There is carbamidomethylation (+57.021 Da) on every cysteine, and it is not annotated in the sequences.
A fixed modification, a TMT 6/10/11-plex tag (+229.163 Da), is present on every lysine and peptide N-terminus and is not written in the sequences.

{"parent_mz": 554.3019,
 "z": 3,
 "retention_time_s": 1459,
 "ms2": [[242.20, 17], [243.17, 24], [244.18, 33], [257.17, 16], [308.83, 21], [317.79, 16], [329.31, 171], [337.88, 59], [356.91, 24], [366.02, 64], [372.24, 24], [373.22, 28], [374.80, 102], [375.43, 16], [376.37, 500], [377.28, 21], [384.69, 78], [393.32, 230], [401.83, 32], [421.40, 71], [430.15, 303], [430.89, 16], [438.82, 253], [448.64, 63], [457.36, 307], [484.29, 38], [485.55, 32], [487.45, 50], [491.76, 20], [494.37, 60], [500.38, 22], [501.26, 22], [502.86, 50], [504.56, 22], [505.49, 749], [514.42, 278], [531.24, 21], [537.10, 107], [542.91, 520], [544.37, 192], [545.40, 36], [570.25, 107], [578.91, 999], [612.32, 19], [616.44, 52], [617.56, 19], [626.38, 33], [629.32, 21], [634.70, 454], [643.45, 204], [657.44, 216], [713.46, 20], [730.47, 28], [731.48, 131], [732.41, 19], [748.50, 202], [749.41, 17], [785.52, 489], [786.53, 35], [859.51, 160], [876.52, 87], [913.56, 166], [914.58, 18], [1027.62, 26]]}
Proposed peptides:
1. EANLQQNEEK	0.99
Error: +0.3 ppm; Explained intensity: 67%; Cleavages seen: 7 of 9; Taxon: Homo sapiens; Neutral mass: 1659.884 Da; Residues whose order the peaks leave open: E1-N3
Peak labels:
mz,ion
329.31,b4++
374.80,y4++
376.37,y1
377.28,y1 isotope
393.32,b5++
438.82,y5++
457.36,b6++
487.45,y2-H2O
502.86,y6++
505.49,y2
514.42,b7++
544.37,b3
545.40,b3 isotope
578.91,b8++
657.44,b4
730.47,y4-H2O
731.48,y4-NH3
732.41,y4-NH3 isotope
748.50,y4
749.41,y4 isotope
785.52,b5
786.53,b5 isotope
859.51,y5-NH3
876.52,y5
913.56,b6
914.58,b6 isotope
1027.62,b7

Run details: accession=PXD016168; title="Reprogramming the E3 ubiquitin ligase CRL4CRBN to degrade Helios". Sample organism: Homo sapiens. Digest: trypsin. The spectra come from Orbitrap Fusion Lumos, and fragmentation was by CID. MS2 resolution: low (0.5 m/z tolerance).